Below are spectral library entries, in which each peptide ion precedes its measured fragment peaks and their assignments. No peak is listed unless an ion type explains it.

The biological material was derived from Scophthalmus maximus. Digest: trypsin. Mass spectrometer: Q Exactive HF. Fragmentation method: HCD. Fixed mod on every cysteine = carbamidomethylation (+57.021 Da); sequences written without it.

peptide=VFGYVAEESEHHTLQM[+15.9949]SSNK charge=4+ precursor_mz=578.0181
    110.071 : 6 imm(H)
    120.081 : 100 imm(F)
    129.102 : 12 y1-H2O
    136.076 : 53 imm(Y)
    143.118 : 5 int(VA-CO)
    147.113 : 7 y1
    171.112 : 7 int(VA)
    177.102 : 3 int(FG-CO)
    193.097 : 43 int(GY-CO)
    201.088 : 4 int(AE)
    205.097 : 7 int(FG)
    219.149 : 78 a2
    221.092 : 36 int(GY)
    235.144 : 11 int(YV-CO)
    247.144 : 20 b2
    261.157 : 4 y2
    263.140 : 4 int(YV)
    304.165 : 7 b3
    320.161 : 20 int(GYV)
    348.190 : 3 y3
    368.160 : 18 int(FGY)
    391.199 : 5 int(GYVA)
    435.218 : 6 y4
    467.227 : 6 b4
    531.259 : 4 y9^2+
    581.927 : 8 y15^3+
    599.785 : 6 y10^2+
    614.946 : 10 y16^3+
    688.308 : 6 y18^3+
    707.821 : 16 y12^2+
    710.308 : 5 y6
    737.335 : 4 y19^3+
    740.341 : 7 y13-CH4SO^2+
    763.340 : 9 y13-H2O^2+
    772.347 : 18 y13^2+
    804.862 : 8 y14-CH4SO^2+
    823.396 : 5 y7
    827.861 : 11 y14-H2O^2+
    836.866 : 32 y14^2+
    840.384 : 29 y15-CH4SO^2+
    863.380 : 13 y15-H2O^2+
    872.385 : 92 y15^2+
    889.921 : 12 y16-CH4SO^2+
    912.912 : 5 y16-H2O^2+
    913.414 : 8 y16-NH3^2+
    921.919 : 34 y16^2+
    924.444 : 9 y8
    997.508 : 4 y9-CH4SO
    1031.965 : 6 y18^2+
    1061.503 : 8 y9
Probability correct: 99%